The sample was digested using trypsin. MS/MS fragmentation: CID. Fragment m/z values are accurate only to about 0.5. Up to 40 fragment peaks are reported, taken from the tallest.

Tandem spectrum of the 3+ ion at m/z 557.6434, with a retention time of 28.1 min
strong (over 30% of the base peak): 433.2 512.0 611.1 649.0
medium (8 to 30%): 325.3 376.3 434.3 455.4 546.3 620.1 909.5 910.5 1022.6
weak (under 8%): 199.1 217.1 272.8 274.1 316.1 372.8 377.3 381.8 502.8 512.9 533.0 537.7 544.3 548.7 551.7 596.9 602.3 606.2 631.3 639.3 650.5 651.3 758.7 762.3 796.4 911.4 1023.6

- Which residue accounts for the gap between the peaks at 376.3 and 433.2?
  Gap 56.9: glycine (G), residue mass 57.0.

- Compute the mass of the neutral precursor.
  1669.908 Da [(m/z − 1.00728) × 3].

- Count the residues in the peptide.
  13 amino acid residues.

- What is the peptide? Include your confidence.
  HLVTSEELISEGK[+229.1629]
Posterior probability: 99%

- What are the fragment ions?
  b6-H2O 2+ or y4 2+ (325.3), y1 (376.3), y1 isotope (377.3), y5 2+ (381.8), y2 (433.2), y2 isotope (434.3), b8 2+ (455.4), b9 2+ (512.0), y3-H2O (544.3), b10-H2O 2+ (546.3), prec-H2O 3+ (551.7), y9 2+ (611.1), b11 2+ (620.1), y4-H2O (631.3), y5 (762.3), b7 (796.4), b8 (909.5), b8 isotope (910.5), b9 (1022.6), b9 isotope (1023.6)

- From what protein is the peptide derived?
  ADP-sugar pyrophosphatase (Nudt5, Q9JKX6, Mus musculus), residues 14 to 26.

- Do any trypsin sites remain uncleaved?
  Count: 0.

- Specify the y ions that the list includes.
  y1, y2, y5 and y9.

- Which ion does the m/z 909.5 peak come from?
  Peak at m/z 909.5, assigned b8: the first 8 residues (HLVTSEEL), charge 1+.